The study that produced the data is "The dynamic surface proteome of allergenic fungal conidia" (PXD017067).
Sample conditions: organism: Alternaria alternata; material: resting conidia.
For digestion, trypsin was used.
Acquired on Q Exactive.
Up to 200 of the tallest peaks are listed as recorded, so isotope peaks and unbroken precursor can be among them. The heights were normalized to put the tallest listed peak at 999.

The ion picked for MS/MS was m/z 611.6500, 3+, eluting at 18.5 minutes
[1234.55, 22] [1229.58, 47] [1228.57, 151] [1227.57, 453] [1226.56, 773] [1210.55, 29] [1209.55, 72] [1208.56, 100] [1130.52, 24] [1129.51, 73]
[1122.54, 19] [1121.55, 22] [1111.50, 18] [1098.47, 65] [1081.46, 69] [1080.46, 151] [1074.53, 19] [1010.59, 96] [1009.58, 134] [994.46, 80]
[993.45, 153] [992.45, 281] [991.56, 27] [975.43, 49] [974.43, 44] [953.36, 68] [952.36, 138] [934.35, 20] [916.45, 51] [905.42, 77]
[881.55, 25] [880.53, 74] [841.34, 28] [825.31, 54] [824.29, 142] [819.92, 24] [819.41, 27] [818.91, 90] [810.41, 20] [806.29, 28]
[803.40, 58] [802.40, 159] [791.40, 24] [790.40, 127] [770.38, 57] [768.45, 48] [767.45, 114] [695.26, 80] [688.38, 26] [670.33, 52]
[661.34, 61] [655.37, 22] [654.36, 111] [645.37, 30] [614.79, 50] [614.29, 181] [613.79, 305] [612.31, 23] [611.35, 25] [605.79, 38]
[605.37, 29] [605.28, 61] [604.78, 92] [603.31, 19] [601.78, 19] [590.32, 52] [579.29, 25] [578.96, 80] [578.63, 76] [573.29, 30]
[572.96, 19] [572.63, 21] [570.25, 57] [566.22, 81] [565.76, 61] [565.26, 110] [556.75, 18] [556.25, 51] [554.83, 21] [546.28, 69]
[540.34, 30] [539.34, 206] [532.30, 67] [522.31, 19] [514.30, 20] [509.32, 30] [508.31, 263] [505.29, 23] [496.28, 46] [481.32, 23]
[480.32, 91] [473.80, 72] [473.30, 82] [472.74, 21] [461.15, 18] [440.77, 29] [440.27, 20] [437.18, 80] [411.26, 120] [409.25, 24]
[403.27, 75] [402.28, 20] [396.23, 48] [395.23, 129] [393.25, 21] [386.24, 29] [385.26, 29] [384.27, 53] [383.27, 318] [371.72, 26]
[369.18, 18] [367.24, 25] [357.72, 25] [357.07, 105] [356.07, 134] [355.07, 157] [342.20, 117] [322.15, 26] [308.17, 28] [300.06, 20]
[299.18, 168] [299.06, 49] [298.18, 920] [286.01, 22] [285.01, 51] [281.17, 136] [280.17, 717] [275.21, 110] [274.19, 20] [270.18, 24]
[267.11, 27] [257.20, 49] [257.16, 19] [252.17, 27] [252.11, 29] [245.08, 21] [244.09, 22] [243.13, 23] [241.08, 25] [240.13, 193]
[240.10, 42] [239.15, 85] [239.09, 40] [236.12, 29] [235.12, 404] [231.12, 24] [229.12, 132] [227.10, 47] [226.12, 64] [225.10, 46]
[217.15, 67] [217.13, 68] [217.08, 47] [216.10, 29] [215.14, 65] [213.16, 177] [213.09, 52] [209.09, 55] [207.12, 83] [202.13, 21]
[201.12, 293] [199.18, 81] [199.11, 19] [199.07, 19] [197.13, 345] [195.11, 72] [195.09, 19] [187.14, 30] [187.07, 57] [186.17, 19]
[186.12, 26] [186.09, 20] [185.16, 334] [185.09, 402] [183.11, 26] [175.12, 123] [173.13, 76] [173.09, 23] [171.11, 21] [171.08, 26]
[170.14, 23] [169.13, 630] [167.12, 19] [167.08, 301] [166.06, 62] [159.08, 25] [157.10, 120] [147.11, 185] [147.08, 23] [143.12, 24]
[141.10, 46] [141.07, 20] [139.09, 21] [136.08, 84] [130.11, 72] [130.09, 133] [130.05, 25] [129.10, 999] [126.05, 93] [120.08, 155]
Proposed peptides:
* VPPSLIPHSDEEEQKK, very strong
Modifications: none
Elemental formula: C80H129N21O28
Precursor error: -1.9 ppm
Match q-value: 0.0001
Specificity: one end was not made by the enzyme
Fragment ions: y1-H2O 129.10; y1-NH3 130.09; y1-H2O isotope 130.11; y1 147.11; a2 169.13; a2 isotope 170.14; b2 197.13; y2-H2O 257.20; y2 275.21; internal-PSL-H2O 280.17; internal-PSL-H2O isotope 281.17; internal-PSL 298.18; internal-PSL isotope 299.18; internal-PHS 322.15; y3-H2O 385.26; y3-NH3 386.24; internal-PPSL 395.23; internal-PPSL isotope 396.23; y3 403.27; internal-PSLI 411.26; internal-PHSD 437.18; internal-SDEE 461.15; internal-PPSLI 508.31; internal-PPSLI isotope 509.32; y4-H2O 514.30; y14^3+ 546.28; y9-H2O^2+ 556.25; y9-H2O^2+ isotope 556.75; y9^2+ 565.26; y9^2+ isotope 565.76; y15^3+ 578.63; y15^3+ isotope 578.96; y15^3+ 2nd isotope 579.29; y10-H2O^2+ 604.78; y10-H2O^2+ isotope 605.28; y10^2+ 613.79; y10^2+ isotope 614.29; y10^2+ 2nd isotope 614.79; internal-PSLIPH 645.37; y11^2+ 670.33; internal-PHSDEE 695.26; y13^2+ 770.38; y6 790.40; y6 isotope 791.40; y14^2+ 818.91; y14^2+ isotope 819.41; y14^2+ 2nd isotope 819.92; y7 905.42; y8-NH3 975.43; y8 992.45; y8 isotope 993.45; y8 2nd isotope 994.46; y9-H2O 1111.50; y9 1129.51; y10-H2O 1208.56; y10 1226.56; y10 isotope 1227.57; y10 2nd isotope 1228.57; y10 3rd isotope 1229.58